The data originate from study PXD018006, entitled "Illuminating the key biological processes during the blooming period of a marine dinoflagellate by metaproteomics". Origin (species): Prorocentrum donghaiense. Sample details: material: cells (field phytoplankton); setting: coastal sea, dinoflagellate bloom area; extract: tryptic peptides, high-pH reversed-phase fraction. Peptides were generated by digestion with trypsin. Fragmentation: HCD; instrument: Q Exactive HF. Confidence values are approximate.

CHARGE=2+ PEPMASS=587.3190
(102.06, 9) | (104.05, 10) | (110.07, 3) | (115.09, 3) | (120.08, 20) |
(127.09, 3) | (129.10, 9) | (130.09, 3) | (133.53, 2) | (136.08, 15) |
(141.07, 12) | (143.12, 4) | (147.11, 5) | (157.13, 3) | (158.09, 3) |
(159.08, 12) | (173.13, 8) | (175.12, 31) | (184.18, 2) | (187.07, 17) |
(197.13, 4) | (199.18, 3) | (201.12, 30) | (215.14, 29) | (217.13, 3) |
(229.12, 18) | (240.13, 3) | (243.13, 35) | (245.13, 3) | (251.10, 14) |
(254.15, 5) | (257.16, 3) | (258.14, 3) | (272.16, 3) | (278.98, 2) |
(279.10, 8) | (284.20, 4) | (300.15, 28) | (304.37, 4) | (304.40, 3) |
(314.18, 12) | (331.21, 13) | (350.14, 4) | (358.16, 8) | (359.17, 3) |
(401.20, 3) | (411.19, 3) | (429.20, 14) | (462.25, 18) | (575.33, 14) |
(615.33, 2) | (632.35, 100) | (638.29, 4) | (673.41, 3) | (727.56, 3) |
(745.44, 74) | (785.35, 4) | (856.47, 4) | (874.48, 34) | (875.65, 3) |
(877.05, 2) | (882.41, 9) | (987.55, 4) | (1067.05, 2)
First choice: ADLELGLMGVR
Reliability: 0.99
Competing matches: nothing close
PTMs: none
Intensity explained: 75%
Backbone bonds with an ion: 8 of 10
Precursor neutral mass: 1172.623 Da
Fragment ions: 102.06 -> immonium E, 104.05 -> immonium M, 158.09 -> y1-NH3, 159.08 -> a2, 175.12 -> y1, 187.07 -> b2, 201.12 -> internal-DL-CO, 215.14 -> internal-LE-CO, 229.12 -> internal-DL, 243.13 -> internal-LE, 245.13 -> internal-LM, 257.16 -> y2-NH3, 272.16 -> a3, 284.20 -> internal-LGL, 300.15 -> b3, 314.18 -> y3-NH3, 331.21 -> y3, 358.16 -> internal-DLE, 359.17 -> internal-GLMG, 401.20 -> a4, 411.19 -> b4-H2O, 429.20 -> b4, 462.25 -> y4, 575.33 -> y5, 615.33 -> y6-NH3, 632.35 -> y6, 745.44 -> y7, 856.47 -> y8-H2O, 874.48 -> y8